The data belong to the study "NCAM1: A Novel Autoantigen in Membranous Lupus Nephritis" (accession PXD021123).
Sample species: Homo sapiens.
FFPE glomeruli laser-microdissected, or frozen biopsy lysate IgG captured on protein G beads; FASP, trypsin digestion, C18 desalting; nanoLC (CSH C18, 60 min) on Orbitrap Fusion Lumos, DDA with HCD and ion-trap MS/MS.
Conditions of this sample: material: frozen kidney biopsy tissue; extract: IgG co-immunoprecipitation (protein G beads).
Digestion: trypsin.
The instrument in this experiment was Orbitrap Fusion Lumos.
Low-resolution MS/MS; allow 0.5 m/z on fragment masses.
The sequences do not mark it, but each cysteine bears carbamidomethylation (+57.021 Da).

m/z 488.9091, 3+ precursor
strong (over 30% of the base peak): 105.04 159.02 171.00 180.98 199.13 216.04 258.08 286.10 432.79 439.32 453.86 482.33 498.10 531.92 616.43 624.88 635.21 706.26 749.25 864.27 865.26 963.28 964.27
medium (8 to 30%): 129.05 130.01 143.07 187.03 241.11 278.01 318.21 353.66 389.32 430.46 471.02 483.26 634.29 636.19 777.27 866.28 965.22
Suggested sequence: ITSEMGSASQANIR
Match probability: 45%
Precursor neutral mass: 1463.705 Da
Ion assignments: 187.03: a2, 353.66: b7++, 389.32: b8++, 432.79: b9++, 706.26: b7, 777.27: b8, 864.27: b9, 865.26: b9 iso1